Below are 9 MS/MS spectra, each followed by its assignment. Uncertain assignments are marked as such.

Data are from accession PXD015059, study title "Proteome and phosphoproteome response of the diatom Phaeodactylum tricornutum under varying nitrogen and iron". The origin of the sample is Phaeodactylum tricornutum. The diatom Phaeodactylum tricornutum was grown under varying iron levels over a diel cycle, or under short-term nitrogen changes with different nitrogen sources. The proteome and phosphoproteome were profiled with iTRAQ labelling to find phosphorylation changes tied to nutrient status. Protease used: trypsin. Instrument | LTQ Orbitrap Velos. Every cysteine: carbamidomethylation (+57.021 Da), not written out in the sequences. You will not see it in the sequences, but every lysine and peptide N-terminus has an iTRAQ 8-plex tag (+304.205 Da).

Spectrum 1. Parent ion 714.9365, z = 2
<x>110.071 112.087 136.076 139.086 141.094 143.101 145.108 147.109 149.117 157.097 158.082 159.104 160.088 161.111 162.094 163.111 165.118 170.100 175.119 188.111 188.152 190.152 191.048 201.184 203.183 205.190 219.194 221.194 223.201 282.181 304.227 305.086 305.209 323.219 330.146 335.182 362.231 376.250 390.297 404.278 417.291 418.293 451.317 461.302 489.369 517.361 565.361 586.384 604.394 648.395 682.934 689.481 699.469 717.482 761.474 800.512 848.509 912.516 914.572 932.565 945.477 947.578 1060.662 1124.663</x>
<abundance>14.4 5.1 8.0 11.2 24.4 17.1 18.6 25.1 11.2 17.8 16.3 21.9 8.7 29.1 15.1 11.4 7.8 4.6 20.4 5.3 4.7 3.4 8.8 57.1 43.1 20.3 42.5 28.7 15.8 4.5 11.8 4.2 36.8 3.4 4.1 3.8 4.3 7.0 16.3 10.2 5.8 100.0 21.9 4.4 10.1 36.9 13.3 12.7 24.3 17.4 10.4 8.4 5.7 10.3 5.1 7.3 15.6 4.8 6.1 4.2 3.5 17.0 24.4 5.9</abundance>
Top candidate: LVSLM(ox)NK (confidence 85%)
Peaks accounted for:
- 305.209: intact tag
- 390.297: a1
- 418.293: b1
- 451.317: y1
- 489.369: a2
- 517.361: b2
- 565.361: y2
- 586.384: b3-H2O
- 604.394: b3
- 648.395: y3-CH4SO
- 682.934: precursor-CH4SO(2+)
- 689.481: a4
- 699.469: b4-H2O
- 717.482: b4
- 800.512: b5-CH4SO
- 848.509: y5-CH4SO
- 912.516: y5
- 947.578: y6-CH4SO

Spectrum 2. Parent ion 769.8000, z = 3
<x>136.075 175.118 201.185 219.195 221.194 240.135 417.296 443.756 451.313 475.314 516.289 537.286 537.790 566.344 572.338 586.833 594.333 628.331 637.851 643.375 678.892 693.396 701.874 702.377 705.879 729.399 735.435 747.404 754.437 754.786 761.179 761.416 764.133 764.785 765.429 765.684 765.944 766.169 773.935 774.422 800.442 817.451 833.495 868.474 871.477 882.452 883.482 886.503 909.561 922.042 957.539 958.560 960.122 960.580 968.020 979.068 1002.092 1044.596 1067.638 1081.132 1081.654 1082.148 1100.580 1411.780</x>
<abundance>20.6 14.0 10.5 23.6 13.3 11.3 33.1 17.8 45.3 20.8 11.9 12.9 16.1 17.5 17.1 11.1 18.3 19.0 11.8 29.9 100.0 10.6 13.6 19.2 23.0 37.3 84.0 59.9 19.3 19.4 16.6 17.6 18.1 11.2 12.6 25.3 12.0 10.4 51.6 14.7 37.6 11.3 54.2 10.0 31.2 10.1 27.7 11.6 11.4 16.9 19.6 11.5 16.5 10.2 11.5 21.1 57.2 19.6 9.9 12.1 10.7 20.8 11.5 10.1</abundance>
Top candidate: unassigned

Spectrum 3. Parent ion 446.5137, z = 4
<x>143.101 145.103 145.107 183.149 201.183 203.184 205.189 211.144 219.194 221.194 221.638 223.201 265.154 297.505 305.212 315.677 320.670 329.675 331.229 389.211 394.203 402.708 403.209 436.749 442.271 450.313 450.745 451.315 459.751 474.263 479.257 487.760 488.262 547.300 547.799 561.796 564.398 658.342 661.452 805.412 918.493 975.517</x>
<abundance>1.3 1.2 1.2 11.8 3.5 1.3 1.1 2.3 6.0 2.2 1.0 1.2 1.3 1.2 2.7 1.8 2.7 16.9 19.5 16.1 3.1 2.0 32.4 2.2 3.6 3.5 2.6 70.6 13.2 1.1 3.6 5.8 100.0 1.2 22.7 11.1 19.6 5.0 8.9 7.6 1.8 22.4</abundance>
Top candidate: HSEFIGFPIK (confidence 99%)
Peaks accounted for:
- 183.149: internal-PI-CO
- 211.144: internal-PI
- 221.638: b1(2+)
- 265.154: b2(2+)
- 305.212: intact tag
- 320.670: b3-H2O(2+)
- 329.675: b3(2+)
- 331.229: y3(2+)
- 394.203: b4-H2O(2+)
- 403.209: b4(2+)
- 442.271: b1
- 450.745: b5-H2O(2+)
- 451.315: y1
- 459.751: b5(2+)
- 479.257: b6-H2O(2+)
- 488.262: b6(2+)
- 561.796: b7(2+)
- 564.398: y2
- 658.342: b3
- 661.452: y3
- 805.412: b4
- 918.493: b5
- 975.517: b6

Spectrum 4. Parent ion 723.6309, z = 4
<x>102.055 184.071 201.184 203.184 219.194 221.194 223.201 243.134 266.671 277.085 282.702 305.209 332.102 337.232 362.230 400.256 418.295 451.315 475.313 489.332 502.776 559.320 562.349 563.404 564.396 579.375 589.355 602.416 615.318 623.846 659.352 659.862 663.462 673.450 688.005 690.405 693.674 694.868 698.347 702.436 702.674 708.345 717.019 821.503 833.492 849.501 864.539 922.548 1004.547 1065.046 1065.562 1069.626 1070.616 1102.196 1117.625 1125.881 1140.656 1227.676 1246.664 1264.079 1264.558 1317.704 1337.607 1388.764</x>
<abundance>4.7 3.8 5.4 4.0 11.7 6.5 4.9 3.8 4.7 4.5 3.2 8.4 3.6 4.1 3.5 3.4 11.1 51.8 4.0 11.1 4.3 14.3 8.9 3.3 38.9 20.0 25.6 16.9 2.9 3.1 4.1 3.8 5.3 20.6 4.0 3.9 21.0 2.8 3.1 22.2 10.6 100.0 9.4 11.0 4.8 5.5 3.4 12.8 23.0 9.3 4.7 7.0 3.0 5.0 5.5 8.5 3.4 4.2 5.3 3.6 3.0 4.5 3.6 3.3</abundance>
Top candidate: LALACGNIEAAM(ox)ESAFTLEQK (confidence 99%)
Peaks accounted for:
- 102.055: imm. E
- 305.209: intact tag
- 332.102: internal-CGN
- 418.295: b1
- 451.315: y1
- 489.332: b2
- 562.349: y2-NH3
- 579.375: y2
- 602.416: b3
- 673.450: b4
- 690.405: y3-H2O
- 821.503: y4
- 833.492: b5
- 922.548: y5
- 1004.547: b7
- 1069.626: y6
- 1117.625: b8
- 1140.656: y7
- 1227.676: y8
- 1246.664: b9
- 1317.704: b10
- 1388.764: b11

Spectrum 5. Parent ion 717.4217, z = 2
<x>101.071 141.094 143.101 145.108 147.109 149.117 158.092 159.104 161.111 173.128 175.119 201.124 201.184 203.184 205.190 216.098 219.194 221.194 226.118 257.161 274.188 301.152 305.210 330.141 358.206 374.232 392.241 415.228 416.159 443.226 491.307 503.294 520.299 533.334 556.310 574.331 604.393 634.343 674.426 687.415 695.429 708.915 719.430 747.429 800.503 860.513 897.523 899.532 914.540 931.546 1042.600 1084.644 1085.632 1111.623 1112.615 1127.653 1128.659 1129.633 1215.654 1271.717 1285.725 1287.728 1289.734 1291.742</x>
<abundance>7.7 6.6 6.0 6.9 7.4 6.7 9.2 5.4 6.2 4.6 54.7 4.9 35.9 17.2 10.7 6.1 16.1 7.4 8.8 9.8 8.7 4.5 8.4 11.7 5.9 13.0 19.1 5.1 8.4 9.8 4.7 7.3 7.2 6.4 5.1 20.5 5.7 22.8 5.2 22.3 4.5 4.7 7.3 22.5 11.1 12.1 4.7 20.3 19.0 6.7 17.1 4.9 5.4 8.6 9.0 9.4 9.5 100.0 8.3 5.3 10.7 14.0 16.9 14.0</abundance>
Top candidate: SQNLLAQTVR (confidence 99%)
Peaks accounted for:
- 101.071: imm. Q
- 158.092: y1-NH3
- 175.119: y1
- 257.161: y2-NH3
- 274.188: y2
- 301.152: internal-AQT
- 305.210: intact tag
- 358.206: y3-NH3
- 392.241: b1
- 503.294: y4
- 520.299: b2
- 574.331: y5
- 634.343: b3
- 687.415: y6
- 708.915: precursor-NH3(2+)
- 719.430: a4
- 747.429: b4
- 800.503: y7
- 860.513: b5
- 897.523: y8-NH3
- 914.540: y8
- 931.546: b6
- 1042.600: y9

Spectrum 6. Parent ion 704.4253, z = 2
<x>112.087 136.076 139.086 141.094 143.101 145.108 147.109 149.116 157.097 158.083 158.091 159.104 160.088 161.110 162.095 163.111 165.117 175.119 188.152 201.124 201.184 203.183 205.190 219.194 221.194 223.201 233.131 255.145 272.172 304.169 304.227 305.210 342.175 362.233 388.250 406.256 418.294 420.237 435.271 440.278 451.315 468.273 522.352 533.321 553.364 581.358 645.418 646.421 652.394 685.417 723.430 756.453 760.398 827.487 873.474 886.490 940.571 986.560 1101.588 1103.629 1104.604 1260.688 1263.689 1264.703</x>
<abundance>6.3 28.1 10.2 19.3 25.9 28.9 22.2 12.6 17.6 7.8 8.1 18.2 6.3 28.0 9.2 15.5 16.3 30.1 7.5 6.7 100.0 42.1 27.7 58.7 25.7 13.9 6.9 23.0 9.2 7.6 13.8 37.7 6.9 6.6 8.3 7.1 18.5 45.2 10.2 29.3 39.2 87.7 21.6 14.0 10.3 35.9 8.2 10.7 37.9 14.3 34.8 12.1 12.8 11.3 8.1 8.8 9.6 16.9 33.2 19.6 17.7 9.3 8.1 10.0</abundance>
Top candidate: YLAAYAK (confidence 99%)
Peaks accounted for:
- 136.076: imm. Y
- 305.210: intact tag
- 440.278: a1
- 451.315: y1
- 468.273: b1
- 522.352: y2
- 553.364: a2
- 581.358: b2
- 652.394: b3
- 685.417: y3
- 723.430: b4
- 756.453: y4
- 827.487: y5
- 886.490: b5
- 940.571: y6

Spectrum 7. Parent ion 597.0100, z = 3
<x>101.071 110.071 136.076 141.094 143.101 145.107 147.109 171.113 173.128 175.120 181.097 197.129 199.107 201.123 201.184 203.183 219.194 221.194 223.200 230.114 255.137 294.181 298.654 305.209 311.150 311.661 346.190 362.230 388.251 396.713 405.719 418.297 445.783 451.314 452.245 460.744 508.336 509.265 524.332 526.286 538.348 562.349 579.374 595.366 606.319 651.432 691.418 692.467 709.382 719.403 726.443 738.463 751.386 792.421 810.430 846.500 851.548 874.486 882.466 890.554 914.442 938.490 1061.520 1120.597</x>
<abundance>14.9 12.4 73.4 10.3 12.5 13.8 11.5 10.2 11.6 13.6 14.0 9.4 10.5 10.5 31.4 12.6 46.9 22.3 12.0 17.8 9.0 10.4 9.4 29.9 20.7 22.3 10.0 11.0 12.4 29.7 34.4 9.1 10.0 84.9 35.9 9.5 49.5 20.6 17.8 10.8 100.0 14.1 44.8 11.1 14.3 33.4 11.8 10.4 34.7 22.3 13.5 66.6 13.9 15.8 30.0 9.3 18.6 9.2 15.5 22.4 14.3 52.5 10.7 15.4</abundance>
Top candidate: GM(ox)SLTQLSLSK (confidence 90%)
Peaks accounted for:
- 101.071: imm. Q
- 305.209: intact tag
- 362.230: b1
- 451.314: y1
- 509.265: b2
- 538.348: y2
- 651.432: y3
- 709.382: b4
- 738.463: y4
- 792.421: b5-H2O
- 810.430: b5
- 851.548: y5
- 874.486: b6-CH4SO
- 938.490: b6
- 1120.597: b8-H2O

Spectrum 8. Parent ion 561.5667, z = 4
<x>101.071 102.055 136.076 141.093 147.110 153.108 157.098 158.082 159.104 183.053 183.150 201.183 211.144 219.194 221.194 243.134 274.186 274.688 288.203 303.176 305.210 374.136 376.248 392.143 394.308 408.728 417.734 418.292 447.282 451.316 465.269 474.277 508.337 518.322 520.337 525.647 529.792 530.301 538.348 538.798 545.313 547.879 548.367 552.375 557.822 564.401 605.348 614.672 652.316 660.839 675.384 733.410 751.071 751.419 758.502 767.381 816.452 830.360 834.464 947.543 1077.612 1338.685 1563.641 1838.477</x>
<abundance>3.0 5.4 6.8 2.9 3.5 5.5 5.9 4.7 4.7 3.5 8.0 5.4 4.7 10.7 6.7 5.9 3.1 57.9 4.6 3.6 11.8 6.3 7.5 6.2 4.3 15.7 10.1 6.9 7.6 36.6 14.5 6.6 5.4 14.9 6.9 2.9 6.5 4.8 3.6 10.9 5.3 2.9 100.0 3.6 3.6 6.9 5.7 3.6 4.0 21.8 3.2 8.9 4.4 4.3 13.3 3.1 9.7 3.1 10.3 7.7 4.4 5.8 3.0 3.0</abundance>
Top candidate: AAASQTIEFDFPLPK (confidence 99%)
Peaks accounted for:
- 101.071: imm. Q
- 102.055: imm. E
- 183.150: internal-PL-CO
- 211.144: internal-PL
- 243.134: internal-IE
- 274.688: y2(2+)
- 305.210: intact tag
- 374.136: internal-EFD-H2O
- 376.248: b1
- 392.143: internal-EFD
- 447.282: b2
- 451.316: y1
- 518.322: b3
- 548.367: y2
- 605.348: b4
- 733.410: b5
- 758.502: y4
- 816.452: b6-H2O
- 834.464: b6
- 947.543: b7
- 1338.685: b10

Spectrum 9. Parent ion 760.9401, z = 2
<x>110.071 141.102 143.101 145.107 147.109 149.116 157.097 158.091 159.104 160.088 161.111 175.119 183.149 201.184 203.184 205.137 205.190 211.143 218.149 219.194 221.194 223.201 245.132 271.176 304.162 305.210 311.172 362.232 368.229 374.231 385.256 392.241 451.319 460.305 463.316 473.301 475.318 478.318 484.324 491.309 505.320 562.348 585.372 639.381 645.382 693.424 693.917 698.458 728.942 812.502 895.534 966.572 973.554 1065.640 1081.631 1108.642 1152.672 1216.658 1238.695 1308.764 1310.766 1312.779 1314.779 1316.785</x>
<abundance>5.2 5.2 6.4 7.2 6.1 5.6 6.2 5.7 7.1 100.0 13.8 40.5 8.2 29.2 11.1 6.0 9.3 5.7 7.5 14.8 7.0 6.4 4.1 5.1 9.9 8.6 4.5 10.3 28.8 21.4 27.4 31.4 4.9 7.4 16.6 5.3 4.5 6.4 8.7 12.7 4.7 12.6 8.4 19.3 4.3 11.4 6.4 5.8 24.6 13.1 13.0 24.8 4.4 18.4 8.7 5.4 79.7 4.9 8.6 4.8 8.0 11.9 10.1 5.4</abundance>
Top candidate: SVAM(ox)NLTVPIR (confidence 99%)
Peaks accounted for:
- 158.091: y1-NH3
- 175.119: y1
- 271.176: y2-NH3
- 305.210: intact tag
- 368.229: y3-NH3
- 385.256: y3
- 392.241: b1
- 463.316: a2
- 473.301: b2-H2O
- 484.324: y4
- 491.309: b2
- 562.348: b3
- 585.372: y5
- 698.458: y6
- 728.942: precursor-CH4SO(2+)
- 812.502: y7
- 895.534: y8-CH4SO
- 966.572: y9-CH4SO
- 1065.640: y10-CH4SO
- 1216.658: b9-NH3